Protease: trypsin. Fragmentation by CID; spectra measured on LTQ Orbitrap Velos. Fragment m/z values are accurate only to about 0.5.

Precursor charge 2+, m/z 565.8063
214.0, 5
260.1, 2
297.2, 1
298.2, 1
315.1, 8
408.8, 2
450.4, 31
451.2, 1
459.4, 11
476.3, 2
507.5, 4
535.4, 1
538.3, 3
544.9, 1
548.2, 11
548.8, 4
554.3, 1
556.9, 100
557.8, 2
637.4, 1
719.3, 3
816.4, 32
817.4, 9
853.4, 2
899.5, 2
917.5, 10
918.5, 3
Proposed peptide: VNTPGSVSEIK [99%]
Modifications: none; Molecular formula: C48H83N13O18; Intensity explained: 91%; Bonds covered: 5 of 10; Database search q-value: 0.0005; Measured neutral mass: 1129.598 Da; Residues whose order the peaks leave open: V1-N2, G5-V7, S8-E9, I10-K11
Ions assigned: {"260.1": "y2", "476.3": "y4", "719.3": "y7", "816.4": "y8", "408.8": "y8++", "917.5": "y9", "459.4": "y9++", "214.0": "b2", "315.1": "b3", "899.5": "y9-H2O", "450.4": "y9-H2O++", "507.5": "y10-H2O++", "297.2": "b3-H2O", "538.3": "b6-H2O", "853.4": "b9-H2O", "556.9": "precursor-H2O++", "817.4": "y8 isotope", "918.5": "y9 isotope"}